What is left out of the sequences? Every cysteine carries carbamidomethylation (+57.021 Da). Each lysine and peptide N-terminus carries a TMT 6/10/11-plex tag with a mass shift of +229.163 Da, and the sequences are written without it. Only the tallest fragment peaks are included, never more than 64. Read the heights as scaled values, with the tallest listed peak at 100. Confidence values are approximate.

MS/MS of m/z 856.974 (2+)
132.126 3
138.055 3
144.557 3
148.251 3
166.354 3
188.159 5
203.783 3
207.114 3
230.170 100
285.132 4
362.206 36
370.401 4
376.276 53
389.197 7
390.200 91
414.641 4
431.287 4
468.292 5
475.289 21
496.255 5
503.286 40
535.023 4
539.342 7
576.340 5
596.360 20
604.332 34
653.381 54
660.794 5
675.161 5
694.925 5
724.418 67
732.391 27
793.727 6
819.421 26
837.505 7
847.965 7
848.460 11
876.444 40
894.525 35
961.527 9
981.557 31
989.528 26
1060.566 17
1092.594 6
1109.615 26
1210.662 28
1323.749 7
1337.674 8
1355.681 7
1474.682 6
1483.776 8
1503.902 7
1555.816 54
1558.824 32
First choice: CLTQSGIAGGYK (confidence 99%)
Monoisotopic mass: 1711.9333 Da; Backbone bonds with an ion: 11 of 11; Protein match: Sorcin (SRI, P30626); Protein positions: 57-68; Organism: Homo sapiens; Stretches of unproven order: none
Assigned peaks:
230.170: tag ion
362.206: a1
376.276: y1
390.200: b1
475.289: a2
503.286: b2
539.342: y2
576.340: a3
596.360: y3
604.332: b3
653.381: y4
724.418: y5
732.391: b4
819.421: b5
837.505: y6
847.965: parent-H2O 2+
848.460: parent-NH3 2+
876.444: b6
894.525: y7
961.527: a7
981.557: y8
989.528: b7
1060.566: b8
1092.594: y9-NH3
1109.615: y9
1210.662: y10
1323.749: y11
1337.674: b11

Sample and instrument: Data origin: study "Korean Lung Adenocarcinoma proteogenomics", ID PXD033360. The sample was prepared from Homo sapiens. Conditions of this sample: material: lung tissue; clinical group: never-smoker lung adenocarcinoma without EGFR or ALK alteration; extract: tryptic peptides, high-pH reversed-phase fraction, global proteome; fraction: 13. The proteins were cleaved with trypsin. The measurements used Q Exactive as the mass spectrometer and HCD for fragmentation.